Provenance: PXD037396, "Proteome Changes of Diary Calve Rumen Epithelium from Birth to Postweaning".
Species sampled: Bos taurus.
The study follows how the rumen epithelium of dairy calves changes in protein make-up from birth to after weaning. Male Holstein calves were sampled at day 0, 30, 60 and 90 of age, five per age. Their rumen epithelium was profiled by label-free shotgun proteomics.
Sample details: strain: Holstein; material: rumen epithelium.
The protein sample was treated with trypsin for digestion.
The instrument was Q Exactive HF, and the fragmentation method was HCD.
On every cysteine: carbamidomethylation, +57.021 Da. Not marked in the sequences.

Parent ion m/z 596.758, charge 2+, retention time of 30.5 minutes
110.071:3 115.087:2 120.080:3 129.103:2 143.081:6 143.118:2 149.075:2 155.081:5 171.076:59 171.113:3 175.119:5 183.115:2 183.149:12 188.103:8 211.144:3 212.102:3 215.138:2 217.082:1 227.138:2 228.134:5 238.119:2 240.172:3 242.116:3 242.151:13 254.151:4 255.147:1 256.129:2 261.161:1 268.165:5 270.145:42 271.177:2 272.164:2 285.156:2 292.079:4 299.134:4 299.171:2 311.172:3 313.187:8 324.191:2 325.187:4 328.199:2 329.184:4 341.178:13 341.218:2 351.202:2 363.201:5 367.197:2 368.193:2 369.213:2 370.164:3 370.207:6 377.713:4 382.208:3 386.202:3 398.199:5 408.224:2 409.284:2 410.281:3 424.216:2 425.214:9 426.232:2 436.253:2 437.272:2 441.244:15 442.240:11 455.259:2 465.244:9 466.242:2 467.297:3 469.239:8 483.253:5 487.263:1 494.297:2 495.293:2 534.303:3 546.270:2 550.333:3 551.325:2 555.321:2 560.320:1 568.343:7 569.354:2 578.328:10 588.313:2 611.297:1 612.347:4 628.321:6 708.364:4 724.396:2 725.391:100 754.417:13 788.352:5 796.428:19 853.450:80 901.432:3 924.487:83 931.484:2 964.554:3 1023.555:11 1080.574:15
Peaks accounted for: 175.12 = y_1, 628.32 = y_6, 788.35 = y_7, 901.43 = y_8, 292.08 = b_2, 611.30 = y_6-NH3
Putative peptide: MCICPPGMAR (prob. 25%)
Measured neutral mass: 1191.501 Da